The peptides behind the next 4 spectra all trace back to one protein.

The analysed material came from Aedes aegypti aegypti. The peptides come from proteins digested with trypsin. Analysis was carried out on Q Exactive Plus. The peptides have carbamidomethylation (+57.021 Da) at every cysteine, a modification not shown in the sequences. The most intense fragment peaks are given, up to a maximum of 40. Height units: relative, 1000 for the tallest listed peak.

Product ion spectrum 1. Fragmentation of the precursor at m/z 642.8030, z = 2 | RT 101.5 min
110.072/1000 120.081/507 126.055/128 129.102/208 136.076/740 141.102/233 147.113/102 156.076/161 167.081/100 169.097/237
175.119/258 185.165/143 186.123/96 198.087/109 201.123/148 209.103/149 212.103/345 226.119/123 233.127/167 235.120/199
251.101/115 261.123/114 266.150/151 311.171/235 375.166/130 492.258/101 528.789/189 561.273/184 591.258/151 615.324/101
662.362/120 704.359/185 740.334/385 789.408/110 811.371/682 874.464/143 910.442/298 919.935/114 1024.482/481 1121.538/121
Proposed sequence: YPNVASWYER [99%]
Fragment ions:
mz,ion
136.076,Y immonium
811.371,y6+
1024.482,y8+
740.334,y5+
910.442,y7+
175.119,y1+
311.171,internal-PNV
561.273,y9++
233.127,a2+
375.166,b3+
1121.538,y9+
261.123,b2+

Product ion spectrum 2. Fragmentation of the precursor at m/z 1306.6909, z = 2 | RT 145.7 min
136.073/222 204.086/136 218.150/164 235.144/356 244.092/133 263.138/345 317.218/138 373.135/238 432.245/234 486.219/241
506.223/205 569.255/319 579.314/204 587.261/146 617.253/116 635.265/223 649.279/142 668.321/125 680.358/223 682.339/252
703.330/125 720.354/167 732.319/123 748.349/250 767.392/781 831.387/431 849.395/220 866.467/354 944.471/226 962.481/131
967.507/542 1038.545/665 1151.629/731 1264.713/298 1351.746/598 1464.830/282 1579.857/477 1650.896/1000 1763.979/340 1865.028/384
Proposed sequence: YVAGDELTIADLSILATVSTFDVAK [99%]
Fragment ions:
mz,ion
1650.896,y16+
767.392,y7+
1151.629,y11+
1038.545,y10+
1351.746,y13+
967.507,y9+
1579.857,y15+
831.387,b8-H2O+
1865.028,y18+
235.144,a2+
866.467,y8+
263.138,b2+
1763.979,y17+
1264.713,y12+
1464.830,y14+
748.349,b7+
373.135,internal-AGDE
432.245,y4+
944.471,b9-H2O+
680.358,y6+
635.265,b6+
136.073,Y immonium
849.395,b8+
506.223,b5+
579.314,y5+
720.354,a7+
218.150,y2+
317.218,y3+
244.092,internal-AGD
962.481,b9+
617.253,b6-H2O+

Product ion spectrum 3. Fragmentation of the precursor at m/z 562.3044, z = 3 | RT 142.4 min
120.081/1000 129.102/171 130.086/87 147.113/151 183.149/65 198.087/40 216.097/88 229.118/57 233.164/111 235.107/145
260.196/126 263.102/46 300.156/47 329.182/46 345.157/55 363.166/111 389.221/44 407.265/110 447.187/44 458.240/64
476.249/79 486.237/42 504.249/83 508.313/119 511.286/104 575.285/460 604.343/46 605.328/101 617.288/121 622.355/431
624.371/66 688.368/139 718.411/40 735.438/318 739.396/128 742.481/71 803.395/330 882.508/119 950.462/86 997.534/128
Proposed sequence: KM[Oxidation]LDALDFLNTFLK [99%]
Fragment ions:
mz,ion
120.081,F immonium
575.285,b5+
622.355,y5+
803.395,b7+
735.438,y6+
129.102,y1-H2O+
147.113,y1+
235.107,internal-DF-CO
688.368,b6+
739.396,b7-CH4SO+
997.534,y8+
260.196,y2+
882.508,y7+
508.313,y4+
363.166,internal-NTF
407.265,y3+
511.286,b5-CH4SO+
605.328,y5-NH3+
216.097,internal-NT
130.086,y1-NH3+
950.462,b8+
504.249,b4+
476.249,a4+
624.371,b6-CH4SO+
229.118,internal-LD
345.157,internal-NTF-H2O
300.156,internal-LDA
329.182,internal-LNT
604.343,y5-H2O+
263.102,internal-DF
447.187,internal-M[Oxidation]LDA
389.221,b3+
486.237,b4-H2O+
718.411,y6-NH3+
198.087,internal-NT-H2O

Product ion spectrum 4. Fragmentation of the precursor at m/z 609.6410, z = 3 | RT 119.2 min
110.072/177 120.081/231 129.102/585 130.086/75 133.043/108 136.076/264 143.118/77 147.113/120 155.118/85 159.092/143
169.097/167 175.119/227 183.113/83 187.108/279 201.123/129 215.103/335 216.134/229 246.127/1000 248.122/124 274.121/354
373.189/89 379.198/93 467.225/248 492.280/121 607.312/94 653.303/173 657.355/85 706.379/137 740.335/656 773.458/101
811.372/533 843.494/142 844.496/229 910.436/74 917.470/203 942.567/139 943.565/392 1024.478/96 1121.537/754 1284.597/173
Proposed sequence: VDLSKYPNVASWYER [99%]
Fragment ions:
mz,ion
1121.537,y9+
740.335,y5+
811.372,y6+
215.103,b2+
187.108,a2+
136.076,Y immonium
467.225,y3+
216.134,internal-SK
175.119,y1+
917.470,b8+
653.303,y4+
1284.597,y10+
159.092,W immonium
706.379,b6+
201.123,internal-LS
492.280,internal-LSKY
1024.478,y8+
379.198,internal-SKY
183.113,internal-LS-H2O
910.436,y7+

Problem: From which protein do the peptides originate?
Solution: glutathione transferase (GSTD1, A0A1S4EXN7).

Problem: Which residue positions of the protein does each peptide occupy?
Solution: KMLDALDFLNTFLK (129-142), YVAGDELTIADLSILATVSTFDVAK (146-170), VDLSKYPNVASWYER (171-185), YPNVASWYER (176-185).

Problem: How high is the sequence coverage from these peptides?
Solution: Coverage: 54 of 209 residues, 26%.